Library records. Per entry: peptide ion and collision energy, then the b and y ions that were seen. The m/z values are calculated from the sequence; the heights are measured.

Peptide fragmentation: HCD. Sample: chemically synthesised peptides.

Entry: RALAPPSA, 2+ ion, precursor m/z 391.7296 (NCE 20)
177.087 4 = y2; 206.637 4 = b4++; 255.163 392 = b5++; 274.140 72 = y3; 303.690 100 = b6++; 341.230 28 = b3; 347.206 99 = b7++; 371.193 232 = y4; 412.267 999 = b4; 442.230 5 = y5;
509.319 178 = b5; 693.404 89 = b7

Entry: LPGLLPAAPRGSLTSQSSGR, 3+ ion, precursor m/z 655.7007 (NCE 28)
175.119 4 = y1; 211.144 39 = b2; 268.166 178 = b3; 381.250 209 = b4; 406.204 2 = y4; 494.334 107 = b5; 616.821 15 = y12++; 652.339 16 = y13++; 687.858 29 = y14++; 722.343 3 = y7;
736.384 999 = y15++; 792.926 226 = y16++; 849.468 40 = y17++; 877.979 230 = y18++; 926.505 65 = y19++

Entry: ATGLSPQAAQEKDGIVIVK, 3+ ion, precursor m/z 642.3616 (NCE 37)
147.113 999 = y1; 173.092 763 = b2; 230.114 285 = b3; 246.181 953 = y2; 343.198 80 = b4; 359.265 423 = y3; 458.334 267 = y4; 628.439 219 = y6; 635.872 240 = y12++; 699.901 245 = y13++;
734.376 88 = b15++; 743.466 163 = y7; 748.428 963 = y14++; 791.944 452 = y15++; 871.561 191 = y8; 876.996 82 = y17++; 1000.604 206 = y9; 1128.662 198 = y10; 1199.699 246 = y11; 1270.737 229 = y12